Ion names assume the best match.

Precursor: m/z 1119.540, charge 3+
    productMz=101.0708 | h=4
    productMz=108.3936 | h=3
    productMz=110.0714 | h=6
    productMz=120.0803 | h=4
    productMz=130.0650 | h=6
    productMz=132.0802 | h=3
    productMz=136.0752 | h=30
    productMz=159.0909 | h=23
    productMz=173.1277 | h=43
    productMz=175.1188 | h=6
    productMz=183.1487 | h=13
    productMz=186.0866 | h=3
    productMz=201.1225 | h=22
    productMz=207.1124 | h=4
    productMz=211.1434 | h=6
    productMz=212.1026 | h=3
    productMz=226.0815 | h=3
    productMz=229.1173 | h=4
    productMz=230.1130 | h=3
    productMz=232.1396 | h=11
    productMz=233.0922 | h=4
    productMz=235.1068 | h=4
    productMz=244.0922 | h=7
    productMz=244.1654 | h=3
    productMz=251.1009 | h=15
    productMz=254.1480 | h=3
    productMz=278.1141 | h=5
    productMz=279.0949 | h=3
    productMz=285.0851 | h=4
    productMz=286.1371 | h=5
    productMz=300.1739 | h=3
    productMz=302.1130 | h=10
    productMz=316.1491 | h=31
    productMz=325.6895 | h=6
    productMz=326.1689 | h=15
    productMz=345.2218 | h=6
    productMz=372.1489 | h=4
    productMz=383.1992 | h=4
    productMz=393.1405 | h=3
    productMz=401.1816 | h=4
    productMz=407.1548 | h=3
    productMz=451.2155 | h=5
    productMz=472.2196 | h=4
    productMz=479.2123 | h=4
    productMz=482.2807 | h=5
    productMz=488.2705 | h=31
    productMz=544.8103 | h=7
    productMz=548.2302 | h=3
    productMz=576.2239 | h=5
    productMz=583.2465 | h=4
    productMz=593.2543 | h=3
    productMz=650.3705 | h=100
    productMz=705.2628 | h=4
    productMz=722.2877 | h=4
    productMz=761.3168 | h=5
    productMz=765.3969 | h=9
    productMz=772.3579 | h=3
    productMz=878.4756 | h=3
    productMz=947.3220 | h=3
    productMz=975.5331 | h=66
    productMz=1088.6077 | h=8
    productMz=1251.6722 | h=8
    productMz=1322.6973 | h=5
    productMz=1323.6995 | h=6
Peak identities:
  101.0708 imm Q
  110.0714 imm H
  136.0752 imm Y
  159.0909 imm W
  173.1277 a2
  175.1188 y1
  183.1487 internal-LP-CO
  186.0866 internal-NA
  201.1225 b2
  207.1124 internal-AY-CO
  211.1434 internal-LP
  212.1026 internal-TQ-H2O
  226.0815 internal-NE-H2O
  229.1173 internal-LD
  230.1130 internal-TQ
  232.1396 y2
  235.1068 internal-AY
  244.0922 internal-NE
  251.1009 internal-DY-CO
  278.1141 internal-YN
  279.0949 internal-DY
  286.1371 internal-DVA
  302.1130 internal-WD
  316.1491 b3
  325.6895 y6++
  326.1689 internal-PID
  345.2218 y3
  383.1992 y7++
  393.1405 internal-DYN
  401.1816 internal-WDV
  407.1548 internal-YNE
  451.2155 a4
  472.2196 internal-GLWD
  479.2123 b4
  482.2807 y4
  488.2705 y9++
  544.8103 y10++
  576.2239 b5-NH3
  593.2543 b5
  650.3705 y6
  705.2628 b6-NH3
  722.2877 b6
  765.3969 y7
  878.4756 y8
  975.5331 y9
  1088.6077 y10
  1251.6722 y11
Ranking: {"SLDYNEKNAEATQGLWDVAYLPIDPAHIGR": "90%"}
Formula: C150H226N40O48
Theoretical neutral mass: 3355.6473 Da
Intensity explained: 90%
Bonds covered: 15 of 29
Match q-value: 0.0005
Neutral mass: 3355.598 Da

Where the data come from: Protease: trypsin. Fragmentation by HCD; spectra measured on Q Exactive.